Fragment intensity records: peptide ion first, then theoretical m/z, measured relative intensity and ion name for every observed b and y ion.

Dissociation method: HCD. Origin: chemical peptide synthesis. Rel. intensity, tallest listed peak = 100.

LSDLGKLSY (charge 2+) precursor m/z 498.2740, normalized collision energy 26
182.081 -- 26 = y1
201.123 -- 60 = b2
269.113 -- 18 = y2
316.150 -- 40 = b3
382.197 -- 3 = y3
398.216 -- 2 = y7++
407.737 -- 2 = b8++
429.234 -- 8 = b4
441.732 -- 3 = y8++
486.256 -- 2 = b5
510.292 -- 5 = y4
567.314 -- 69 = y5
614.351 -- 17 = b6
680.398 -- 32 = y6
727.435 -- 14 = b7
795.425 -- 100 = y7
814.467 -- 20 = b8
882.457 -- 79 = y8

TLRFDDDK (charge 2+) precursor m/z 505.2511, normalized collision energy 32
147.113 -- 36 = y1
215.139 -- 5 = b2
262.140 -- 85 = y2
371.240 -- 8 = b3
377.167 -- 13 = y3
454.727 -- 2 = y7++
492.194 -- 2 = y4
518.309 -- 2 = b4
633.336 -- 26 = b5
639.262 -- 4 = y5
748.362 -- 100 = b6
795.363 -- 5 = y6
863.389 -- 45 = b7

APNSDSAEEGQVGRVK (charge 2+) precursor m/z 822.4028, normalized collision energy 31
147.113 -- 11 = y1
169.097 -- 28 = b2
283.140 -- 12 = b3
370.172 -- 8 = b4
459.304 -- 29 = y4
485.199 -- 25 = b5
558.372 -- 23 = y5
681.336 -- 13 = y13++
686.431 -- 12 = y6
699.816 -- 12 = b14++
738.358 -- 17 = y14++
743.452 -- 53 = y7
749.350 -- 8 = b15++
772.311 -- 15 = b8
786.884 -- 100 = y15++
872.495 -- 41 = y8
1001.537 -- 48 = y9
1072.575 -- 32 = y10
1086.433 -- 8 = b11
1159.607 -- 56 = y11
1274.634 -- 32 = y12
1361.666 -- 36 = y13
1475.708 -- 40 = y14

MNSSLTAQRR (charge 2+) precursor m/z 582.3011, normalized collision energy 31
175.119 -- 100 = y1
246.091 -- 77 = b2
333.123 -- 29 = b3
372.727 -- 5 = y6++
416.243 -- 18 = y7++
420.155 -- 5 = b4
459.279 -- 5 = y3
459.759 -- 48 = y8++
516.781 -- 53 = y9++
530.316 -- 14 = y4
533.239 -- 8 = b5
631.363 -- 26 = y5
831.480 -- 17 = y7
918.512 -- 17 = y8
989.483 -- 69 = b9

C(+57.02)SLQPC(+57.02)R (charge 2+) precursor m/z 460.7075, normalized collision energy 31
175.119 -- 9 = y1
248.070 -- 28 = b2
335.150 -- 3 = y2
361.154 -- 17 = b3
432.202 -- 100 = y3
489.213 -- 4 = b4
560.261 -- 34 = y4
673.345 -- 46 = y5
760.377 -- 20 = y6

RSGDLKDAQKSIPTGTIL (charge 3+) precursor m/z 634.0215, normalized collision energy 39
132.102 -- 14 = y1
244.140 -- 2 = b2
245.186 -- 22 = y2
301.162 -- 2 = b3
329.188 -- 6 = b6++
386.701 -- 12 = b7++
416.189 -- 100 = b4
422.220 -- 7 = b8++
486.249 -- 5 = b9++
529.273 -- 25 = b5
550.296 -- 18 = b10++
593.812 -- 16 = b11++
601.356 -- 3 = y6
650.354 -- 17 = b12++
657.368 -- 14 = b6
698.881 -- 2 = b13++
749.405 -- 2 = b14++
772.395 -- 30 = b7
777.915 -- 3 = b15++
828.439 -- 3 = b16++
843.432 -- 7 = b8
971.490 -- 16 = b9
1099.585 -- 5 = b10
1186.617 -- 3 = b11
1299.702 -- 6 = b12

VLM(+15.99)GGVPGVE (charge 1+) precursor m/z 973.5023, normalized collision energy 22
360.195 -- 2 = b3
401.203 -- 85 = y4
474.238 -- 9 = b5
500.271 -- 3 = y5
573.307 -- 100 = b6
614.314 -- 3 = y7
670.359 -- 2 = b7
727.381 -- 4 = b8
761.350 -- 4 = y8
826.449 -- 27 = b9

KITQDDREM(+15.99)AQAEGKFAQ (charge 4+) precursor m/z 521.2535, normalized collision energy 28
147.076 -- 31 = y1
218.114 -- 4 = y2
236.150 -- 1 = b4++
242.186 -- 3 = b2
329.502 -- 2 = b8+++
343.234 -- 3 = b3
365.182 -- 5 = y3
375.693 -- 6 = y7++
378.513 -- 24 = b9+++
402.192 -- 8 = b10+++
429.227 -- 3 = b7++
439.722 -- 1 = y8++
444.879 -- 13 = b11+++
468.558 -- 7 = b12+++
471.293 -- 2 = b4
493.277 -- 4 = y4
493.749 -- 25 = b8++
550.298 -- 73 = y5
567.266 -- 76 = b9++
586.320 -- 7 = b5
602.785 -- 100 = b10++
622.300 -- 4 = b16+++
645.979 -- 15 = b17+++
666.814 -- 75 = b11++
679.341 -- 41 = y6
701.346 -- 1 = b6
702.333 -- 45 = b12++
750.378 -- 47 = y7
766.854 -- 4 = b13++
795.365 -- 3 = b14++
859.412 -- 2 = b15++

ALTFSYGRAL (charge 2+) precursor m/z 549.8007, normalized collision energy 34
132.102 -- 2 = y1
185.128 -- 52 = b2
203.139 -- 2 = y2
286.176 -- 19 = b3
359.240 -- 2 = y3
407.216 -- 1 = y7++
416.262 -- 28 = y4
448.735 -- 9 = b8++
579.325 -- 33 = y5
666.357 -- 100 = y6
813.425 -- 47 = y7
896.462 -- 4 = b8
914.473 -- 50 = y8

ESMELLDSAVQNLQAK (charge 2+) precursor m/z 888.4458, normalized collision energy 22
147.113 -- 11 = y1
218.150 -- 26 = y2
346.208 -- 33 = y3
348.122 -- 6 = b3
459.293 -- 13 = y4
477.165 -- 19 = b4
573.336 -- 28 = y5
590.249 -- 33 = b5
593.825 -- 2 = y11++
650.367 -- 2 = y12++
701.394 -- 51 = y6
703.333 -- 29 = b6
714.888 -- 5 = y13++
780.409 -- 11 = y14++
800.462 -- 47 = y7
818.360 -- 20 = b7
871.500 -- 31 = y8
905.392 -- 11 = b8
958.532 -- 42 = y9
976.429 -- 14 = b9
1073.559 -- 100 = y10
1075.498 -- 20 = b10
1186.643 -- 60 = y11
1203.556 -- 8 = b11
1299.727 -- 23 = y12
1317.599 -- 5 = b12
1428.769 -- 6 = y13
1430.683 -- 12 = b13
1558.742 -- 6 = b14
1629.779 -- 7 = b15